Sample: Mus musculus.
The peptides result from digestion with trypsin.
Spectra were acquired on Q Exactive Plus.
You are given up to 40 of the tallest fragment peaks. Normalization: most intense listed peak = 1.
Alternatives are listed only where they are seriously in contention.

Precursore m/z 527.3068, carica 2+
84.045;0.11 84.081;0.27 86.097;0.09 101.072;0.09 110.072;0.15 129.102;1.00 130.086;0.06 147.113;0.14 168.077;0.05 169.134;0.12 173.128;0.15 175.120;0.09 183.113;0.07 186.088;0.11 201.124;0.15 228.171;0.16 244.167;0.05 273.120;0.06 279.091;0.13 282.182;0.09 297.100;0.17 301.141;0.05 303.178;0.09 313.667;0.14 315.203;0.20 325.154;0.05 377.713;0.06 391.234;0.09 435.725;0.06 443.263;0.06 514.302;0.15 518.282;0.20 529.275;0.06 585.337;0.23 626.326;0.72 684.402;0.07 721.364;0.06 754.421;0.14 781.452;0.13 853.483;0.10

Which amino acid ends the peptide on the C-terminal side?
R, arginine.

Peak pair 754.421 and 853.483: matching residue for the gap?
A difference of 99.062 is observed; it matches valine (V), residue mass 99.068.

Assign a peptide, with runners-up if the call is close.
VTVKPPEQR
Estimated probability: 99%

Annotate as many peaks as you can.
175.12	y1
303.18	y2
529.28	y4
626.33	y5
313.67	y5(2+)
754.42	y6
377.71	y6(2+)
853.48	y7
201.12	b2
183.11	b2-18
282.18	b3-18
173.13	a2
84.05	imm(E-18)
84.08	imm(K-17)
101.07	imm(Q)

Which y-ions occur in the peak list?
y1, y2, y4, y5, y6 and y7.

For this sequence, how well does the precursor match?
Calculated m/z 527.3062 implies an error of +1.1 ppm.

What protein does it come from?
Pleckstrin homology domain-containing family A member 7 (Plekha7, Q3UIL6), residues 591 to 599.

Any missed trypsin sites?
The peptide contains none.